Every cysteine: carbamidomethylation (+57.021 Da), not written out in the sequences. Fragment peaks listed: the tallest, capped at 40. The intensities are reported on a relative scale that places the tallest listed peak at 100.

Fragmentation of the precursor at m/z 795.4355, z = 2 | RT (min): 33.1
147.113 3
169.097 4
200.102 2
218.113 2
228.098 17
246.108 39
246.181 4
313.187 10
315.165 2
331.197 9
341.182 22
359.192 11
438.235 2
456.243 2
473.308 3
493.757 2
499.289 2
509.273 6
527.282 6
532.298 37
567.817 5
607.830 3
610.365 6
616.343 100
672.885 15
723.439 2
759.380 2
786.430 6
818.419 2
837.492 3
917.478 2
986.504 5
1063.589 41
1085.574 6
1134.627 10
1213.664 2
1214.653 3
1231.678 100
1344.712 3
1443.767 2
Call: SGTLPAPENIHNIVK (prob. 99%)
Modifications: none
Molecular formula: C70H116N20O22
Calculated monoisotopic mass: 1588.8573 Da
Precursor mass error: -0.5 ppm
Share of listed intensity explained: 93%
Bond coverage: 9 of 14
Measured neutral mass: 1588.856 Da
Peak labels: y11 at 1231.678; y11++ at 616.343; y9 at 1063.589; b3 at 246.108; y9++ at 532.298; b4-H2O at 341.182; b3-H2O at 228.098; y12++ at 672.885; b4 at 359.192; y10 at 1134.627; a4 at 331.197; prec-H2O++ at 786.430; y5 at 610.365; b6-H2O at 509.273; b6 at 527.282; y10++ at 567.817; y2 at 246.181; int. PA at 169.097; y4 at 473.308; y11-NH3 at 1214.653; y1 at 147.113; y11-NH3++ at 607.830; y7 at 837.492; b5-H2O at 438.235; a6 at 499.289; a3 at 218.113; b5 at 456.243; b14 at 1443.767; y11-H2O at 1213.664

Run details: Sample details: run type: standard. MS/MS fragmentation: HCD. These are synthetic peptides, not a digest.